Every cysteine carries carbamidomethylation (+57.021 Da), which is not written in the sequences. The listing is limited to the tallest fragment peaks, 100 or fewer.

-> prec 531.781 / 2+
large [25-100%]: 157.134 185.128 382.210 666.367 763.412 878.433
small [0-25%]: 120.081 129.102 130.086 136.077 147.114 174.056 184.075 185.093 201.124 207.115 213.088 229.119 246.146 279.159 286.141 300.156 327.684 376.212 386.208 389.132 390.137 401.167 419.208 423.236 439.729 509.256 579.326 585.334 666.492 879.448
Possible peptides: {"ALDPSGVFTR": 0.99}
Modified residues: none | Monoisotopic mass: 1061.5506 Da | Intensity explained: 71% | Measured neutral mass: 1061.547 Da | Cleavage: one end was not made by the enzyme | Stretches of unproven order: A1-L2, G6-V7, F8-R10
Identified fragments: 120.081 imm F | 157.134 a2 | 185.093 int(PS) | 185.128 b2 | 201.124 int(LD-CO) | 213.088 int(DP) | 229.119 int(LD) | 300.156 b3 | 382.210 y7 2+ | 423.236 y3 | 439.729 y8 2+ | 579.326 y5 | 666.367 y6 | 763.412 y7 | 878.433 y8

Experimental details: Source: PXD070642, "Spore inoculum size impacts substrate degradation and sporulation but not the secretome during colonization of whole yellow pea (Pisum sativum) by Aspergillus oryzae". The study's record names Lathyrus oleraceus and Aspergillus oryzae RIB40. The study asks how spore inoculum size affects solid-state fermentation of whole yellow pea by Aspergillus oryzae, grown for 7 days. Aqueous extracts of colonized peas from different inoculum sizes were compared by secretome proteomics, alongside enzyme assays, colonization, biomass loss and sporulation. Conditions of this sample: material: aqueous extract of colonized pea; time: 7 days; medium: whole yellow pea (solid-state fermentation). The digestion used trypsin. The spectra were recorded on Orbitrap Exploris 480.